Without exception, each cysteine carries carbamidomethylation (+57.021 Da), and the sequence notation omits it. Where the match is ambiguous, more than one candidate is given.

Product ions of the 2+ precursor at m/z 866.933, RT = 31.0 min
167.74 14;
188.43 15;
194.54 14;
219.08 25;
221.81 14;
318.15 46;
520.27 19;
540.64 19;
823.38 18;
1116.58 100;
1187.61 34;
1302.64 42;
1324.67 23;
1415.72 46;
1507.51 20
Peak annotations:
ion	m/z
y10	1116.58
y11	1187.61
y12	1302.64
y13	1415.72
b2	219.08
b3	318.15
Proposed sequence: M(+15.99)AVLDAPPGM(+31.99)SVQQIK [long shot, 35%]
Observed mass: 1731.851 Da

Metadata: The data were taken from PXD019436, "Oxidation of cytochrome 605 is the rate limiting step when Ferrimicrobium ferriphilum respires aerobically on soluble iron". Source organism: Ferrimicrobium acidiphilum DSM 19497. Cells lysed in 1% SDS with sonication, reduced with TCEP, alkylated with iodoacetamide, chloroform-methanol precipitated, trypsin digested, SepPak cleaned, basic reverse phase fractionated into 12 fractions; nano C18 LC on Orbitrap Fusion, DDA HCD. Sample conditions: strain: DSM 19497; material: cells. Digest: trypsin. The spectra come from Orbitrap Fusion, and fragmentation was by HCD.